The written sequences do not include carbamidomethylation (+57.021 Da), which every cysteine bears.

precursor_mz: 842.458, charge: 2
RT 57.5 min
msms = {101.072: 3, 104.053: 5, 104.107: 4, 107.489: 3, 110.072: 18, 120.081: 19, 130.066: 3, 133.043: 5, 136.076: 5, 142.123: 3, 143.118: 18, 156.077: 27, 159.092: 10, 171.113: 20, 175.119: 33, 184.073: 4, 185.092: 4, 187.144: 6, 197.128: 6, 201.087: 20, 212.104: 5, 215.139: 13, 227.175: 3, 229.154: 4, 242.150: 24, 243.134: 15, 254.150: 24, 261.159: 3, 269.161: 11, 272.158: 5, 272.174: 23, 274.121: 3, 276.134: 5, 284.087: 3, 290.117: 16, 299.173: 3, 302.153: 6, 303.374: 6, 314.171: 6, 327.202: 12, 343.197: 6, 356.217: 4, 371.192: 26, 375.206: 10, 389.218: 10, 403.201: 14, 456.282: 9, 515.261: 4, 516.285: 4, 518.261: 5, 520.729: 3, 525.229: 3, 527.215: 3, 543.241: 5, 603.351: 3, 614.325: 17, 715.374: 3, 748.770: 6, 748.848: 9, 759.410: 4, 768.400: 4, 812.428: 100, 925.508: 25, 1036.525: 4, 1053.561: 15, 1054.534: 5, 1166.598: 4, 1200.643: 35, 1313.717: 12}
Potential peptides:
- GIAEIFQLPTPNIDR, probability 99%
Modifications: none
Theoretical neutral mass: 1682.8992 Da
Matched intensity: 58%
Cleavages seen: 10 of 14
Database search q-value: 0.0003
Residues the ladder does not order: G1-I2, P11-D14
Fragment annotation: 175.119: y1 +R, 614.325: y5, 715.374: y6 +T, 812.428: y7 +P, 925.508: y8 +L, 1053.561: y9 +Q, 1200.643: y10 +F, 1313.717: y11 +I, 171.113: b2 +GI, 242.150: b3 +A, 371.192: b4 +E, 759.410: b7 +IFQ, 143.118: a2, 343.197: a4, 201.087: internal-AE, 212.104: internal-PN, 215.139: internal-EI-CO, 243.134: internal-EI, 261.159: internal-IF, 276.134: internal-FQ, 314.171: internal-IAE, 389.218: internal-IFQ, 518.261: internal-EIFQ, 101.072: imm(Q), 120.081: imm(F)

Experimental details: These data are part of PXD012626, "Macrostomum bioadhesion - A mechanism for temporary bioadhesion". This sample is of Macrostomum lignano origin. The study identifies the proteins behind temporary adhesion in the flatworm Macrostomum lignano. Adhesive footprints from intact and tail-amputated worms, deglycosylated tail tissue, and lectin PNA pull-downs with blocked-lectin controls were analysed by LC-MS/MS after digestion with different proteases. Footprint, tail tissue or PNA pull-down proteins reduced (DTT), alkylated (iodoacetamide), digested with trypsin, chymotrypsin, V8, LysC or LysN, ZipTip C18 cleanup; nano-HPLC C18 column coupled to Q Exactive. Recorded for this sample: strain: DV1; material: tail tissue; extract: deglycosylated. Protein cleavage by trypsin. Data were collected with HCD fragmentation on Q Exactive.